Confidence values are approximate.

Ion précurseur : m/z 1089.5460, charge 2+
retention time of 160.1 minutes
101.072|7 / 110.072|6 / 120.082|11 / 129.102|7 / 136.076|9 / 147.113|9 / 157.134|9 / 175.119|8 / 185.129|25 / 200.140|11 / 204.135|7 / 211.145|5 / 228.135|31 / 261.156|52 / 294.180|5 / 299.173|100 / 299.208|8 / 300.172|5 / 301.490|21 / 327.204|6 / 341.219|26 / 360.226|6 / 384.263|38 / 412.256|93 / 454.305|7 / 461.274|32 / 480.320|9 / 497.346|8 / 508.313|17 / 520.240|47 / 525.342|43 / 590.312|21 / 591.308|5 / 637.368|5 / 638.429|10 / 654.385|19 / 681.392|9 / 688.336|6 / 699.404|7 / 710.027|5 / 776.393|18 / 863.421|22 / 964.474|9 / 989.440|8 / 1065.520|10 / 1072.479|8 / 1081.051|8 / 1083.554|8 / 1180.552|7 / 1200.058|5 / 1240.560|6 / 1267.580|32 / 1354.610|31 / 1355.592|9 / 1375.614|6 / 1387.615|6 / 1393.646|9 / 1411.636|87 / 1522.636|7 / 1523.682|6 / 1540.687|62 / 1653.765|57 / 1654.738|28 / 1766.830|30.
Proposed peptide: AINILLEGSSDTTSWETVGGK, 0.99
Mods: none
Mass error: -3.6 ppm
Intensity explained: 75%
Bonds covered: 19 of 20
Observed mass: 2177.077 Da
Stretches of unproven order: A1-I2
Marked peaks: {"y1": 147.113, "y2": 204.135, "y3": 261.156, "y4": 360.226, "y5": 461.274, "y6": 590.312, "y7": 776.393, "y8": 863.421, "y9": 964.474, "y10": 1065.520, "y11": 1180.552, "y12": 1267.580, "y13": 1354.610, "y14": 1411.636, "y15": 1540.687, "y16": 1653.765, "y17": 1766.830, "b2": 185.129, "b3": 299.173, "b4": 412.256, "b5": 525.342, "b6": 638.429, "y1-H2O": 129.102, "b5-NH3": 508.313, "a2": 157.134, "a4": 384.263, "a5": 497.346, "prec-NH3(2+)": 1081.051, "int(IN-CO)": 200.140, "int(IN)": 228.135, "int(INI)": 341.219, "int(INIL)": 454.305}

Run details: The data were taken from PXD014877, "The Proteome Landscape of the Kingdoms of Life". Experimental condition: organism: Gallus gallus; fraction: high-pH fraction 7. Digest: trypsin. Instrument: Q Exactive (fragmentation by HCD).